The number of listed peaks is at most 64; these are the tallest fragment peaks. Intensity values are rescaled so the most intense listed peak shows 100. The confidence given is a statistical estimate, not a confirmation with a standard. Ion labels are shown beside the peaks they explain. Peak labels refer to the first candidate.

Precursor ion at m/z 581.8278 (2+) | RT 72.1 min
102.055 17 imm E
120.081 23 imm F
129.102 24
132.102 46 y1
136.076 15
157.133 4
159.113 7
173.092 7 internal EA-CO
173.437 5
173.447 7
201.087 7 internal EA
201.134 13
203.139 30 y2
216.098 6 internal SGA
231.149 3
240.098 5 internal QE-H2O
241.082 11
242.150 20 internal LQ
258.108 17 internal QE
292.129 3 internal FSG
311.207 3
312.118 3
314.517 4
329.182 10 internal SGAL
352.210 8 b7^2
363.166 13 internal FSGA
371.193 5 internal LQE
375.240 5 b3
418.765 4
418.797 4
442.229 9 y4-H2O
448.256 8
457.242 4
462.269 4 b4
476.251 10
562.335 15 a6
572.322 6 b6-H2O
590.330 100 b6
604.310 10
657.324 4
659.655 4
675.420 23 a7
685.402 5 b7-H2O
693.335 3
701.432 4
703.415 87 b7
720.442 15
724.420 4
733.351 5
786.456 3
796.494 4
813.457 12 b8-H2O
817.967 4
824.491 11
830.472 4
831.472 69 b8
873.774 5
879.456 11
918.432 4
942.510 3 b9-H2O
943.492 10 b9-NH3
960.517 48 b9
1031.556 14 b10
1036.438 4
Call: KVFSGALQEAL
Chance of being right: 99%
Alternative assignments: none found
Theoretical neutral mass: 1161.6394 Da
Error: +1.4 ppm
Matched intensity: 73%
Bonds covered: 7 of 10
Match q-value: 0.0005
Taxon: Homo sapiens
Neutral mass: 1161.641 Da

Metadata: The sample was sourced from Homo sapiens. The peptides under study were measured in the absence of a protease digestion step. Mass spectrometer: Orbitrap Fusion.